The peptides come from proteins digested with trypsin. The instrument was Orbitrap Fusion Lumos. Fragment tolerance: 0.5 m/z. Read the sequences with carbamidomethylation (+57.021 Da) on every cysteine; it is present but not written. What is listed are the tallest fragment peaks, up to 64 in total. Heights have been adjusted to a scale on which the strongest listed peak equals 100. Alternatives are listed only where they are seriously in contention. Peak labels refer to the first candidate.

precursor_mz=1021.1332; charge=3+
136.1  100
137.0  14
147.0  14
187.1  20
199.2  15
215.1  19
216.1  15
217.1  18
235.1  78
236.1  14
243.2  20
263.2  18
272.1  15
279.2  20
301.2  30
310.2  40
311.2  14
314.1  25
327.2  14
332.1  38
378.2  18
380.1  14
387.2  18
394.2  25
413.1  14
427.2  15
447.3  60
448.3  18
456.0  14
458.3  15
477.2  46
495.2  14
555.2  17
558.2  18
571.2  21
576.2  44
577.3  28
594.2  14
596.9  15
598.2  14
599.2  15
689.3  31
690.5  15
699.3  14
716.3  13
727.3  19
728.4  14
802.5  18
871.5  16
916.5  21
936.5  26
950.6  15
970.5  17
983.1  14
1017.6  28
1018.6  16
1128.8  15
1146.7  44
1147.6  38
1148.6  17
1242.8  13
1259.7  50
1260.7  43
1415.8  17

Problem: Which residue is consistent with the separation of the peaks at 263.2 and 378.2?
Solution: Gap: 115.0 | Match: aspartate (D) | Residue mass: 115.0

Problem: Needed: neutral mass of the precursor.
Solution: Taking the proton mass 1.00728 off the m/z and then multiplying by 3 gives 3060.378 Da.

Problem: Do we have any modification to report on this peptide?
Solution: Affirmative: phosphorylation on T11.

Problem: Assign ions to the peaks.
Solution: 147.0 y1 | 310.2 y2 | 447.3 y3 | 576.2 y4 | 689.3 y5 | 802.5 y6 | 916.5 y7 | 1017.6 y8 | 1146.7 y9 | 1259.7 y10 | 1415.8 y12 | 596.9 y15 3+ | 263.2 b2 | 378.2 b3 | 594.2 b5 | 235.1 a2 | 136.1 Y immonium | 448.3 y3 M+1 | 1018.6 y8 M+1 | 1147.6 y9 M+1 | 1260.7 y10 M+1

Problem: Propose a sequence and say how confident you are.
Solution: VYDDTIGDVDT[Phospho]QEDGVIETNIIEHYK 95%; else VYDDT[Phospho]IGDVDTQEDGVIETNIIEHYK 5%
The peaks do not settle the modification site.